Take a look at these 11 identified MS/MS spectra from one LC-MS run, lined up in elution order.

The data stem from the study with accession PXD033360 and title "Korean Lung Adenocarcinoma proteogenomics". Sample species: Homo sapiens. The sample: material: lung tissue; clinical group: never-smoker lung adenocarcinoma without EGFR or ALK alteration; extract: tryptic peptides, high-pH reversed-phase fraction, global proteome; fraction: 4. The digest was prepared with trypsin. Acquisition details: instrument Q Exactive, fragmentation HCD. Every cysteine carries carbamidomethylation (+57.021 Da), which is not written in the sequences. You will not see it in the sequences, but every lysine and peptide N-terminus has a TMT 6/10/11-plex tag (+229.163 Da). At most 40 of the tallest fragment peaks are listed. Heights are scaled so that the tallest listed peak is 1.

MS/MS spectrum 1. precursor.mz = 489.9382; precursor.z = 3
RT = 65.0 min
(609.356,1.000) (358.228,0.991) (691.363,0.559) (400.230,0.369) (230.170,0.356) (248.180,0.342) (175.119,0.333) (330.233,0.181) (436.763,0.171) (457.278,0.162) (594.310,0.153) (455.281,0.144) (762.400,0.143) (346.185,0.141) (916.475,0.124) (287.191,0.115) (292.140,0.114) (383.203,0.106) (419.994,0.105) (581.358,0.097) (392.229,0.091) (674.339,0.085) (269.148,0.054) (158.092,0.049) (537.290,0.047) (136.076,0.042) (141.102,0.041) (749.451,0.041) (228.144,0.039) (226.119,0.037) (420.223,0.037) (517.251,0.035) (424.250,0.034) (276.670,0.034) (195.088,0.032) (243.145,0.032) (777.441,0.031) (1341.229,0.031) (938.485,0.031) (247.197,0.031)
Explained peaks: 175.119 [y1 +R]; 400.230 [y3 +PQ]; 537.290 [y4 +H]; 269.148 [y4^2+]; 594.310 [y5 +G]; 691.363 [y6 +P]; 346.185 [y6^2+]; 762.400 [y7 +A]; 916.475 [y9 +GP]; 287.191 [b1 +G]; 358.228 [b2 +A]; 455.281 [b3 +P]; 609.356 [b5 +PG]; 777.441 [b7 +PA]; 158.092 [y1-NH3]; 383.203 [y3-NH3]; 674.339 [y6-NH3]; 330.233 [a2]; 581.358 [a5]; 749.451 [a7]; 195.088 [int(GH)]; 226.119 [int(PQ)]; 292.140 [int(PGH)]; 420.223 [int(PPGPA)]; 517.251 [int(PGHPQ)]; 230.170 [intact tag]
Peptide matches:
#1 GAPPGPAPGHPQR: near certain

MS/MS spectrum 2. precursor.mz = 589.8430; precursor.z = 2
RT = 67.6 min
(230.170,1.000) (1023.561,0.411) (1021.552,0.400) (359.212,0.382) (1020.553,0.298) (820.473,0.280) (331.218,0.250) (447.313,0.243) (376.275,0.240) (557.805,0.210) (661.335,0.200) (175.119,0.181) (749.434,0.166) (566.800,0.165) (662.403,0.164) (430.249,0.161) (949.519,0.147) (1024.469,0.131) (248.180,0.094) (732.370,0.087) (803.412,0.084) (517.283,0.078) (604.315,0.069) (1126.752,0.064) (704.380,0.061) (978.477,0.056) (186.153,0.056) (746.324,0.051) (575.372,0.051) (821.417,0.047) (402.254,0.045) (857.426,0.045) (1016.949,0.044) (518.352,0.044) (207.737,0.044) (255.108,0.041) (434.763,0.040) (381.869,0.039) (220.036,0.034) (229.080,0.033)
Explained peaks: 376.275 [y1 +K]; 447.313 [y2 +A]; 518.352 [y3 +A]; 575.372 [y4 +G]; 662.403 [y5 +S]; 749.434 [y6 +S]; 820.473 [y7 +A]; 359.212 [b1 +E]; 430.249 [b2 +A]; 517.283 [b3 +S]; 604.315 [b4 +S]; 661.335 [b5 +G]; 732.370 [b6 +A]; 803.412 [b7 +A]; 331.218 [a1]; 402.254 [a2]; 704.380 [a6]; 230.170 [intact tag]
Peptide matches:
#1 EASSGAAK: near certain

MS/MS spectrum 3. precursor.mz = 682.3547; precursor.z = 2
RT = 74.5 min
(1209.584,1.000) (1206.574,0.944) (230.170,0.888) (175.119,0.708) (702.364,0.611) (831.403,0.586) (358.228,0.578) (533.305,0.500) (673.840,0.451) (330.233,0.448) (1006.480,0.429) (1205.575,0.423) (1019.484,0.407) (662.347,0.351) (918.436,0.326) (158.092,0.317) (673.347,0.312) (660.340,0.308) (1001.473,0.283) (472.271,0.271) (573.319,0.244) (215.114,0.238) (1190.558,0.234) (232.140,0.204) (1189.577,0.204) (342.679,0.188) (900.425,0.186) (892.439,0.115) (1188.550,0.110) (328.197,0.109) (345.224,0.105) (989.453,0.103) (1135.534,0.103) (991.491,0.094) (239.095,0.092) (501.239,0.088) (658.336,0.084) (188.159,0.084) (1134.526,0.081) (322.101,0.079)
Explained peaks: 175.119 [y1 +R]; 232.140 [y2 +G]; 345.224 [y3 +I]; 533.305 [y5 +ST]; 662.347 [y6 +E]; 892.439 [y8 +TE]; 1006.480 [y9 +N]; 358.228 [b1 +Q]; 472.271 [b2 +N]; 573.319 [b3 +T]; 702.364 [b4 +E]; 831.403 [b5 +E]; 918.436 [b6 +S]; 1019.484 [b7 +T]; 158.092 [y1-NH3]; 215.114 [y2-NH3]; 328.197 [y3-NH3]; 989.453 [y9-NH3]; 900.425 [b6-H2O]; 1001.473 [b7-H2O]; 330.233 [a1]; 991.491 [a7]; 673.347 [p-H2O^2+]; 673.840 [p-NH3^2+]; 230.170 [intact tag]
Peptide matches:
#1 QNTEESTIGR: near certain

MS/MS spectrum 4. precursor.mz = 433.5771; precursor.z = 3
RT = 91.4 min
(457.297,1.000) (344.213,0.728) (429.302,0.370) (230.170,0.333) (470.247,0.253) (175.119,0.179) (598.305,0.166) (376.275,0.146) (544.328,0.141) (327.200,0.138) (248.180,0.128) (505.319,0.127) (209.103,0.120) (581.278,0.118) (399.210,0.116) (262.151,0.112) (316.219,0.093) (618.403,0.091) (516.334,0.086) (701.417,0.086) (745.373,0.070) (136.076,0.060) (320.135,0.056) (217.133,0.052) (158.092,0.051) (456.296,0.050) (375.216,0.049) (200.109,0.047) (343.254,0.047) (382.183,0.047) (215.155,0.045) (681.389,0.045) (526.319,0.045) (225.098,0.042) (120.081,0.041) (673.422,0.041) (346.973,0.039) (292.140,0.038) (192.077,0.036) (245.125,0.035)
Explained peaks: 175.119 [y1 +R]; 262.151 [y2 +S]; 399.210 [y3 +H]; 200.109 [y3^2+]; 470.247 [y4 +A]; 598.305 [y5 +Q]; 745.373 [y6 +F]; 344.213 [b1 +N]; 457.297 [b2 +I]; 701.417 [b4 +PF]; 158.092 [y1-NH3]; 245.125 [y2-NH3]; 382.183 [y3-NH3]; 581.278 [y5-NH3]; 316.219 [a1]; 429.302 [a2]; 673.422 [a4]; 209.103 [int(AH)]; 225.098 [int(HS)]; 120.081 [immonium F]; 230.170 [intact tag]
Peptide matches:
#1 NIPFQAHSR: near certain

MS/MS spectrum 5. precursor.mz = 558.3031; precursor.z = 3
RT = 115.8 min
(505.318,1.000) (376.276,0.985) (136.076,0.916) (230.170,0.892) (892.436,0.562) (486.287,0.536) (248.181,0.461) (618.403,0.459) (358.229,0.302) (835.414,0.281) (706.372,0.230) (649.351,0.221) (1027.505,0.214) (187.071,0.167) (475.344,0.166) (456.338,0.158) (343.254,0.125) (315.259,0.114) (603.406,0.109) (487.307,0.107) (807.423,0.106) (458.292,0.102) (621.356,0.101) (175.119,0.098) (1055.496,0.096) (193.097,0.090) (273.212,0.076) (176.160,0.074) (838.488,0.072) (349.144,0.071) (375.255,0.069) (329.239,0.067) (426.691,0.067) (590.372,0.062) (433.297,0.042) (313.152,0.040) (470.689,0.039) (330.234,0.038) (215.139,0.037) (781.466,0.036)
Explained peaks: 376.276 [y1 +K]; 505.318 [y2 +E]; 618.403 [y3 +I]; 781.466 [y4 +Y]; 838.488 [y5 +G]; 358.229 [b1 +Q]; 486.287 [b2 +Q]; 649.351 [b3 +Y]; 706.372 [b4 +G]; 835.414 [b5 +E]; 892.436 [b6 +G]; 1055.496 [b7 +Y]; 487.307 [y2-H2O]; 330.234 [a1]; 458.292 [a2]; 621.356 [a3]; 807.423 [a5]; 1027.505 [a7]; 187.071 [int(GE)]; 136.076 [immonium Y]; 230.170 [intact tag]
Peptide matches:
#1 QQYGEGYIEK: near certain

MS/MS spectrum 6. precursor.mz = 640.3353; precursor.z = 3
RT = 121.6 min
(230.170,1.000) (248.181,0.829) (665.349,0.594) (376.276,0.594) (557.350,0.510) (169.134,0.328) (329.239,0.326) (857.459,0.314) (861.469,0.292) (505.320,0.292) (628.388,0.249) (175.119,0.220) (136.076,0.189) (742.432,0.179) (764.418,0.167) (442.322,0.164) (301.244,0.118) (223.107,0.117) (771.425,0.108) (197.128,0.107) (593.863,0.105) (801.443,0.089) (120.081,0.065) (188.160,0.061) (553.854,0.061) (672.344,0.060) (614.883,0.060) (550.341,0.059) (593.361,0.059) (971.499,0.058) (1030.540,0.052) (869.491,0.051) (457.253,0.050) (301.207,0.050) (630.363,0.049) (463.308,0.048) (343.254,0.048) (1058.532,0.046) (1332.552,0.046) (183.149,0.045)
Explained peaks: 376.276 [y1 +K]; 505.320 [y2 +E]; 665.349 [y3 +C]; 764.418 [y4 +V]; 861.469 [y5 +P]; 329.239 [b1 +V]; 442.322 [b2 +L]; 557.350 [b3 +D]; 628.388 [b4 +A]; 742.432 [b5 +N]; 857.459 [b6 +D]; 971.499 [b7 +N]; 1058.532 [b8 +S]; 301.244 [a1]; 1030.540 [a8]; 169.134 [int(PV-CO)]; 197.128 [int(PV)]; 230.170 [intact tag]
Peptide matches:
#1 VLDANDNSPVCEK: near certain

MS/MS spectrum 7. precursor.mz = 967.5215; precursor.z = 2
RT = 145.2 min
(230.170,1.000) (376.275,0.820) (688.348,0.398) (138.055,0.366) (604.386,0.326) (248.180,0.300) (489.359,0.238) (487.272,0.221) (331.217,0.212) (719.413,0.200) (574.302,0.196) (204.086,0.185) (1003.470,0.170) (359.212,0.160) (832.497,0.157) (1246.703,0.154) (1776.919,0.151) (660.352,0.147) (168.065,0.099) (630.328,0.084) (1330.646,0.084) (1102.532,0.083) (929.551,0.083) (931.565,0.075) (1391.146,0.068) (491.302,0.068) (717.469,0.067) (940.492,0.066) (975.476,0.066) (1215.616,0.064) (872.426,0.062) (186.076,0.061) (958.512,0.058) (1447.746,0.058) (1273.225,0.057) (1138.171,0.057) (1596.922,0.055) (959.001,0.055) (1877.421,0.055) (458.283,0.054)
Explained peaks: 376.275 [y1 +K]; 491.302 [y2 +D]; 604.386 [y3 +I]; 719.413 [y4 +D]; 832.497 [y5 +L]; 931.565 [y6 +V]; 359.212 [b1 +E]; 487.272 [b2 +Q]; 574.302 [b3 +S]; 688.348 [b4 +N]; 872.426 [b6 +PS]; 1003.470 [b7 +M]; 1102.532 [b8 +V]; 1215.616 [b9 +L]; 1330.646 [b10 +D]; 331.217 [a1]; 660.352 [a4]; 975.476 [a7]; 958.512 [p-H2O^2+]; 959.001 [p-NH3^2+]; 230.170 [intact tag]
Peptide matches:
#1 EQSNPSMVLDIDK: near certain

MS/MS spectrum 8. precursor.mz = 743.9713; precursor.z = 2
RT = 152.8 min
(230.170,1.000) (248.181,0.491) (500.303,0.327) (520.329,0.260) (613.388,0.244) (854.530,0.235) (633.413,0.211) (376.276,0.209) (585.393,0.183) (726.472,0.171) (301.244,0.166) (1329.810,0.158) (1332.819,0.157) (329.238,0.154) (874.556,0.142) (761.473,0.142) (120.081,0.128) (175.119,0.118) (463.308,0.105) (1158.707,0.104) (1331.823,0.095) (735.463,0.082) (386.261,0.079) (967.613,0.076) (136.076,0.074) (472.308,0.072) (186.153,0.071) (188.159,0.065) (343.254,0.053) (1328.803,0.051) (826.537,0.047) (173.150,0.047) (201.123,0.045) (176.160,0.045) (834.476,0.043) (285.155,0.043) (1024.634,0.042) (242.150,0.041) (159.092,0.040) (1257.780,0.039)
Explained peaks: 376.276 [y1 +K]; 463.308 [y2 +S]; 520.329 [y3 +G]; 633.413 [y4 +L]; 761.473 [y5 +Q]; 874.556 [y6 +L]; 1158.707 [y9 +GNI]; 329.238 [b1 +V]; 386.261 [b2 +G]; 500.303 [b3 +N]; 613.388 [b4 +I]; 726.472 [b5 +L]; 854.530 [b6 +Q]; 967.613 [b7 +L]; 1024.634 [b8 +G]; 301.244 [a1]; 472.308 [a3]; 585.393 [a4]; 826.537 [a6]; 735.463 [p-NH3^2+]; 242.150 [int(LQ)]; 285.155 [int(GNI)]; 230.170 [intact tag]
Peptide matches:
#1 VGNILQLGSK: near certain

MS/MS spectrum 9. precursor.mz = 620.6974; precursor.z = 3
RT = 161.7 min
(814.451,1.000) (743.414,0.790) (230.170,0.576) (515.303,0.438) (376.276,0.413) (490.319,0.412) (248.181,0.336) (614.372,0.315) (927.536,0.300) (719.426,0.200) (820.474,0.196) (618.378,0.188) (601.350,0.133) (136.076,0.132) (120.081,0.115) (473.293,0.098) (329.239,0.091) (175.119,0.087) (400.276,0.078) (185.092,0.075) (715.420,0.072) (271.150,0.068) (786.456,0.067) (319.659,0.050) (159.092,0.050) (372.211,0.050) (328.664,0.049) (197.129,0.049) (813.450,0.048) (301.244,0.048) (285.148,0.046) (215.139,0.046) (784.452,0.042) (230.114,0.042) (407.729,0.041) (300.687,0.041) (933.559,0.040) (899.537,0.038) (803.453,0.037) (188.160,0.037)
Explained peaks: 376.276 [y1 +K]; 490.319 [y2 +N]; 618.378 [y3 +Q]; 719.426 [y4 +T]; 820.474 [y5 +T]; 933.559 [y6 +L]; 329.239 [b1 +V]; 400.276 [b2 +A]; 515.303 [b3 +D]; 614.372 [b4 +V]; 743.414 [b5 +E]; 814.451 [b6 +A]; 927.536 [b7 +L]; 473.293 [y2-NH3]; 601.350 [y3-NH3]; 803.453 [y5-NH3]; 301.244 [a1]; 715.420 [a5]; 786.456 [a6]; 899.537 [a7]; 197.129 [int(LT-H2O)]; 215.139 [int(LT)]; 230.114 [int(TQ)]; 230.170 [intact tag]
Peptide matches:
#1 VADVEALLTTQNK: near certain

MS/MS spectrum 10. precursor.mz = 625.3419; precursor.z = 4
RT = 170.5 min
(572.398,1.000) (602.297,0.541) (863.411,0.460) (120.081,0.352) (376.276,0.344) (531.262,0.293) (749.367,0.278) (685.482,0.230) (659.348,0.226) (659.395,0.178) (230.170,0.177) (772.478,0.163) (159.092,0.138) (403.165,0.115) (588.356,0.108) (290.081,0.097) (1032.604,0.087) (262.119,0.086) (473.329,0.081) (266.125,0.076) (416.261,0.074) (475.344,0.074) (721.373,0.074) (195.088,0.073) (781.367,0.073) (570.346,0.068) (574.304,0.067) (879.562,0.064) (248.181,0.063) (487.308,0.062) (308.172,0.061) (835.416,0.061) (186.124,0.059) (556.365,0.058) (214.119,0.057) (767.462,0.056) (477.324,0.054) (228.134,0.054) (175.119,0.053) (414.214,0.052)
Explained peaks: 376.276 [y1 +K]; 475.344 [y2 +V]; 572.398 [y3 +P]; 685.482 [y4 +L]; 879.562 [y6 +GH]; 531.262 [b3 +DGE]; 602.297 [b4 +A]; 749.367 [b5 +F]; 863.411 [b6 +N]; 588.356 [y9-NH3^2+]; 574.304 [a4]; 721.373 [a5]; 835.416 [a6]; 186.124 [int(NV-CO)]; 195.088 [int(GH)]; 214.119 [int(NV)]; 262.119 [int(FN)]; 266.125 [int(AGH)]; 290.081 [int(CE)]; 308.172 [int(GHL)]; 403.165 [int(LCE)]; 120.081 [immonium F]; 230.170 [intact tag]
Peptide matches:
#1 DGEAFNVALCELAGHLPVK: near certain

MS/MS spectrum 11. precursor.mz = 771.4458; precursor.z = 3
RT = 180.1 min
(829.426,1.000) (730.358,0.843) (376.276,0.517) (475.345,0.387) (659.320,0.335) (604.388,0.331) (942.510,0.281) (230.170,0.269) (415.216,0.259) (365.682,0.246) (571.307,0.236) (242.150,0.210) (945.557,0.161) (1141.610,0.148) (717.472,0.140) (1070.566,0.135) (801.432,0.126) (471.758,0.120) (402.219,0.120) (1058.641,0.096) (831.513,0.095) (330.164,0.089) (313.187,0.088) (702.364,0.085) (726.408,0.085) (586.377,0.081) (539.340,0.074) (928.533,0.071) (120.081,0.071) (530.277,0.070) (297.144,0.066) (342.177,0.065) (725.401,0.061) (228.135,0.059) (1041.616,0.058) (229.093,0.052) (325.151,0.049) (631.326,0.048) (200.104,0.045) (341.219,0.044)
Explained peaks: 376.276 [y1 +K]; 475.345 [y2 +V]; 604.388 [y3 +E]; 717.472 [y4 +L]; 831.513 [y5 +N]; 945.557 [y6 +N]; 1058.641 [y7 +L]; 402.219 [b2 +GD]; 530.277 [b3 +Q]; 659.320 [b4 +E]; 730.358 [b5 +A]; 829.426 [b6 +V]; 942.510 [b7 +L]; 1070.566 [b8 +Q]; 1141.610 [b9 +A]; 586.377 [y3-H2O]; 928.533 [y6-NH3]; 1041.616 [y7-NH3]; 631.326 [a4]; 702.364 [a5]; 801.432 [a6]; 200.104 [int(QA)]; 228.135 [int(LN)]; 229.093 [int(NN)]; 242.150 [int(LQ)]; 313.187 [int(LQA)]; 341.219 [int(VLQ)]; 342.177 [int(LNN)]; 230.170 [intact tag]
Peptide matches:
#1 GDQEAVLQAILNNLEVK: near certain